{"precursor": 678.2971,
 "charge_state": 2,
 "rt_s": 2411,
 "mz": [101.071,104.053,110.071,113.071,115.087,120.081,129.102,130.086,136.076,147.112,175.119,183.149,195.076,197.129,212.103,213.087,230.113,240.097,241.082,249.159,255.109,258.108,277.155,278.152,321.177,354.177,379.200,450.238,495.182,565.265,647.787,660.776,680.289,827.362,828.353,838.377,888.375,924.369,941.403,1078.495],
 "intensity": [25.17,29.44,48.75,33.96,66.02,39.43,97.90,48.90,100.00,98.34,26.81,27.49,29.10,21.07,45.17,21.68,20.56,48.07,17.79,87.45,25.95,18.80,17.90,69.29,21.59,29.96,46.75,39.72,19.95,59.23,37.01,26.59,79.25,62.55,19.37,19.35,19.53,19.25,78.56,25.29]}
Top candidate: QER[+0.9840]NFDDATMK (prob. 99%)
Modified residues: citrullination on R3
Formula: C55H86N16O22S
Organism: Homo sapiens
Precursor neutral mass: 1354.580 Da
Matched peaks: 147.112 = y1, 278.152 = y2, 379.200 = y3, 450.238 = y4, 565.265 = y5, 680.289 = y6, 827.362 = y7, 941.403 = y8, 258.108 = b2, 129.102 = y1-H2O, 130.086 = y1-NH3, 924.369 = y8-NH3, 240.097 = b2-H2O, 241.082 = b2-NH3, 101.071 = a1, 230.113 = a2, 104.053 = imm. M, 120.081 = imm. F

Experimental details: The biological source of the sample is Homo sapiens. Experimental condition: material: colon mucosa biopsy; clinical group: rheumatoid arthritis, gastrointestinal healthy; method: label-free LC-MS/MS, Q Exactive Plus, positive DDA. Cleaved with trypsin. Fragmentation by HCD.